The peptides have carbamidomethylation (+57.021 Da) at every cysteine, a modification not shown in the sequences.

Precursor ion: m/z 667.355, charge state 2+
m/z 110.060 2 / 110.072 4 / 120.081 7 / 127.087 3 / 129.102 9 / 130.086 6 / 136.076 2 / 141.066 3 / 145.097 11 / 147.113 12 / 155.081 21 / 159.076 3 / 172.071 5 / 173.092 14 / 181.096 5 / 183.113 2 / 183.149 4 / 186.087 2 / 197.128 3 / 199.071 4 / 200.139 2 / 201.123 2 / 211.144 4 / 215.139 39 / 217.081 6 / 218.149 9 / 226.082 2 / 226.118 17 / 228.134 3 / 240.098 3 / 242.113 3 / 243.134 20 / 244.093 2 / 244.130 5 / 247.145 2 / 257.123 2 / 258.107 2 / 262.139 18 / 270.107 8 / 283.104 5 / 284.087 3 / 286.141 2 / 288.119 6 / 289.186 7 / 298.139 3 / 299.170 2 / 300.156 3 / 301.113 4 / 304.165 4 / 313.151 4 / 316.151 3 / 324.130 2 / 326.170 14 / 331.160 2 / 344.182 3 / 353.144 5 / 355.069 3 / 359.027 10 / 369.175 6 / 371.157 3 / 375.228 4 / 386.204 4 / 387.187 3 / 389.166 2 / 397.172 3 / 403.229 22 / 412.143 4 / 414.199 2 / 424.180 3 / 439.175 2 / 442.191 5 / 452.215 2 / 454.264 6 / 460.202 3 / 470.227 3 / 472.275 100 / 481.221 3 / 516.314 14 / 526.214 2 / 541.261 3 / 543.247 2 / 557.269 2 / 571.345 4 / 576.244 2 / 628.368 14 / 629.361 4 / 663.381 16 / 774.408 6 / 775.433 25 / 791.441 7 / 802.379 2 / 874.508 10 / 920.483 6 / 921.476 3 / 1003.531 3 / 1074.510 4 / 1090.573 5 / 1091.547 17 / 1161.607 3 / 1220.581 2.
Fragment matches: 147.113: y(1), 262.139: y(2), 375.228: y(3), 472.275: y(4), 571.345: y(5), 628.368: y(6), 775.433: y(7), 874.508: y(8), 1003.531: y(9), 1090.573: y(10), 1161.607: y(11), 173.092: b(2), 244.130: b(3), 331.160: b(4), 460.202: b(5), 129.102: y(1)-H2O, 130.086: y(1)-NH3, 454.264: y(4)-H2O, 155.081: b(2)-H2O, 226.118: b(3)-H2O, 313.151: b(4)-H2O, 442.191: b(5)-H2O, 541.261: b(6)-H2O, 145.097: a(2), 141.066: int AS-H2O, 159.076: int AS, 183.149: int PL-CO, 197.128: int VP, 199.071: int SE-H2O, 211.144: int PL, 217.081: int SE, 247.145: int VF, 270.107: int ASE-H2O, 288.119: int ASE, 298.139: int SEV-H2O, 304.165: int VFG, 316.151: int SEV, 326.170: int PLD, 387.187: int ASEV, 389.166: int TASE, 120.081: imm. F
Suggested sequence: ATASEVFGVPLDK
Assignment confidence: 0.99
Calculated monoisotopic mass: 1332.6925 Da
Bonds covered: 11 of 12
Neutral mass: 1332.695 Da
Residues whose order the peaks leave open: A1-T2

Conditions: Digest: trypsin. The fragmentation method was HCD, and the measurements were made on Q Exactive.